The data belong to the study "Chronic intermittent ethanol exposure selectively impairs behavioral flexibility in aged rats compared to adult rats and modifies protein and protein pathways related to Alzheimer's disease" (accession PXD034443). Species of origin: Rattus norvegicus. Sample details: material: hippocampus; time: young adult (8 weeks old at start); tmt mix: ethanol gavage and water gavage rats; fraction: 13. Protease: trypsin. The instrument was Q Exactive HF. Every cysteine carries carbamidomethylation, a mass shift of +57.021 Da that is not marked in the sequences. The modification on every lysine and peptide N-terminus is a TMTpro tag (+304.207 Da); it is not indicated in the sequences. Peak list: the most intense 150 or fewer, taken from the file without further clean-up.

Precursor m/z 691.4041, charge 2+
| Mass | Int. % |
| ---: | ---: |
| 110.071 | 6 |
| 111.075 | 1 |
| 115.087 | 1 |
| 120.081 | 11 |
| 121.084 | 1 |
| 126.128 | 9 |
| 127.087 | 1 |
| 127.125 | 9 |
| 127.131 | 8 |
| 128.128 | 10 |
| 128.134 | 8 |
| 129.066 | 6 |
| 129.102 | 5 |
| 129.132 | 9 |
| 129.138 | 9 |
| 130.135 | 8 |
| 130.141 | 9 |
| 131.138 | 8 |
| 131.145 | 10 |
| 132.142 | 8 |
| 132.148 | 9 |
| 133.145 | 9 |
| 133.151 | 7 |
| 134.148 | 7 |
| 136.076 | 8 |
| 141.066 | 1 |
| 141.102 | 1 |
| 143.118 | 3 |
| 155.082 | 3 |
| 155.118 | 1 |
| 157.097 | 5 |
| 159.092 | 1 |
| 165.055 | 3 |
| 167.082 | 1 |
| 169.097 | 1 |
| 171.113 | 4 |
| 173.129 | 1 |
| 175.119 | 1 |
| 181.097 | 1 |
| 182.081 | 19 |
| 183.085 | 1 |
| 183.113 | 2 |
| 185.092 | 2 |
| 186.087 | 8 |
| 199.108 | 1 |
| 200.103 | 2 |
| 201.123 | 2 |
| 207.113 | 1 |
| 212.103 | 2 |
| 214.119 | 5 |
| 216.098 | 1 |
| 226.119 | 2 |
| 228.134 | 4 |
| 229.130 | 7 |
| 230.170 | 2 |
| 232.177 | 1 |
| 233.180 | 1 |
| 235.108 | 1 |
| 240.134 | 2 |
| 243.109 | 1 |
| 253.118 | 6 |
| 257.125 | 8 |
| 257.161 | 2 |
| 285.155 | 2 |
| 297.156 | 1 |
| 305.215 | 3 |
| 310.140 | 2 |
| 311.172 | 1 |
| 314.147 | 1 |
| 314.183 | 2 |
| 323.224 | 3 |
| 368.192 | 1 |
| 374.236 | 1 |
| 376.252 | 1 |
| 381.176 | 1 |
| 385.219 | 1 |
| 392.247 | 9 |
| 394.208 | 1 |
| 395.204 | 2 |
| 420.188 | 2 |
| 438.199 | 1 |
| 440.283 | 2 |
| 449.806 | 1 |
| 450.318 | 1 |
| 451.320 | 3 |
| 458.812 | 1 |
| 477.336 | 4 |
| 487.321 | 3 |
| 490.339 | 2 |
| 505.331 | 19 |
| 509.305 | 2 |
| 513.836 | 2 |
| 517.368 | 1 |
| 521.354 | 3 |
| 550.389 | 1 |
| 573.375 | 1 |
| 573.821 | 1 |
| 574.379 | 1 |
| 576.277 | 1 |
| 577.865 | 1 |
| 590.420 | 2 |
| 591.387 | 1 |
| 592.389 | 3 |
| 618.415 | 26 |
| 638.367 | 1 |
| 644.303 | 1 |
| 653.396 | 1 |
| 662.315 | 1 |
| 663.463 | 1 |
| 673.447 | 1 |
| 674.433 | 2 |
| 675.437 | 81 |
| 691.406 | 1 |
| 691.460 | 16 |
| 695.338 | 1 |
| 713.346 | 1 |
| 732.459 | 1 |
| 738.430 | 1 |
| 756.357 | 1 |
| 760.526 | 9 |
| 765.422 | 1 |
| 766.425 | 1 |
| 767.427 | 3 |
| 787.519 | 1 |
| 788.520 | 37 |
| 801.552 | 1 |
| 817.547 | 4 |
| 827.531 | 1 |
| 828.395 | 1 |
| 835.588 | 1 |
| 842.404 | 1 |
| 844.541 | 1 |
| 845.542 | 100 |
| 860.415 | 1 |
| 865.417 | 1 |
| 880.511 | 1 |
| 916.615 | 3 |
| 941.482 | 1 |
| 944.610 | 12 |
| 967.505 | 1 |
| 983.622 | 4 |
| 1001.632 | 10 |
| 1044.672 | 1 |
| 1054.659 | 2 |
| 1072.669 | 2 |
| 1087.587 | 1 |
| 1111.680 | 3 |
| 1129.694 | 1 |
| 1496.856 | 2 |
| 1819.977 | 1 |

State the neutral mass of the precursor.
The expression (m/z − 1.00728) × 2 evaluates to 1380.794 Da.

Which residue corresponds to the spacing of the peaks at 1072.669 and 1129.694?
Spacing 57.025 -> glycine (G), residue mass 57.021.

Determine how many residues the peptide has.
12 residues long.

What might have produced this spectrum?
SIIGIGVGAGAY (prob. 99%)

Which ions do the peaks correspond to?
182.081: y1
253.118: y2
310.140: y3
381.176: y4
438.199: y5
392.247: b1
505.331: b2
618.415: b3
675.437: b4
788.520: b5
845.542: b6
944.610: b7
1001.632: b8
1072.669: b9
1129.694: b10
235.108: y2-H2O
487.321: b2-H2O
827.531: b6-H2O
983.622: b8-H2O
1054.659: b9-H2O
1111.680: b10-H2O
477.336: a2
590.420: a3
760.526: a5
817.547: a6
916.615: a7
1044.672: a9
691.406: prec²⁺
129.066: GA internal
129.102: GV-CO internal
143.118: IG-CO internal
157.097: GV internal
171.113: IG internal
186.087: GAG internal
200.103: AGA internal
214.119: GVG internal
228.134: GIG internal
257.125: GAGA internal
285.155: GVGA internal
136.076: immonium Y
305.215: whole tag
126.128: tag reporter
127.125: tag reporter
127.131: tag reporter
128.128: tag reporter
128.134: tag reporter
129.132: tag reporter
129.138: tag reporter
130.135: tag reporter
130.141: tag reporter
131.138: tag reporter
131.145: tag reporter
132.142: tag reporter
132.148: tag reporter
133.145: tag reporter
133.151: tag reporter
134.148: tag reporter
183.085: y1 M+1

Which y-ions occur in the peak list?
y1, y2, y3, y4 and y5.

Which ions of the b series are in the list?
b1, b2, b3, b4, b5, b6, b7, b8, b9 and b10.

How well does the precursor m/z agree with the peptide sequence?
The computed m/z is 691.4042; the error is therefore -0.1 ppm.